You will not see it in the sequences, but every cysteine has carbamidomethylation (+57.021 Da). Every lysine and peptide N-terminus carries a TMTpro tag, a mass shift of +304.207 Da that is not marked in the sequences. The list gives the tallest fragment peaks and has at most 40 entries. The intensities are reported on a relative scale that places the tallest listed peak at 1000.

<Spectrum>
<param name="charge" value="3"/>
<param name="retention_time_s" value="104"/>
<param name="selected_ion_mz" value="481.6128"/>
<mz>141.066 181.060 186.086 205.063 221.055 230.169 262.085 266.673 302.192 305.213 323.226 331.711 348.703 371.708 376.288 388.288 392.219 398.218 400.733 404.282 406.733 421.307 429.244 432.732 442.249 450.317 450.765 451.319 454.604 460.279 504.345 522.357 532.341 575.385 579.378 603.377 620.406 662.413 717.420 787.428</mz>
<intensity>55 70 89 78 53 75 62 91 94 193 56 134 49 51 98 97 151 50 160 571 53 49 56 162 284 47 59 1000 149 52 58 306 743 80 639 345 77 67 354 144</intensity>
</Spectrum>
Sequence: VQANM(+15.99)GAK - near certain
Modifications: oxidation on M5
Calculated mass: 1441.8208 Da
Precursor error: -2.9 ppm
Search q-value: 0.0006
Protein's organism: Homo sapiens
Observed mass: 1441.817 Da
Fragment matches: int AN (186.09) | int M(+15.99)G (205.06) | int NM(+15.99) (262.09) | intact tag (305.21) | a1 (376.29) | b1 (404.28) | y1 (451.32) | precursor-CH4SO^3 (460.28) | a2 (504.35) | y2 (522.36) | b2 (532.34) | a3 (575.39) | y3 (579.38) | b3 (603.38) | y4-CH4SO (662.41) | b4 (717.42)

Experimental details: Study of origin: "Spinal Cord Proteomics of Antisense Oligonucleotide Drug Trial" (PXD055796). The sample under study is from Homo sapiens. Sample conditions: run type: fraction series; material: spinal cord tissue; extract: high-pH reversed-phase peptide fraction; fraction: 06. Proteins were subjected to digestion with trypsin. Instrument used: Orbitrap Astral. Fragmentation used: HCD.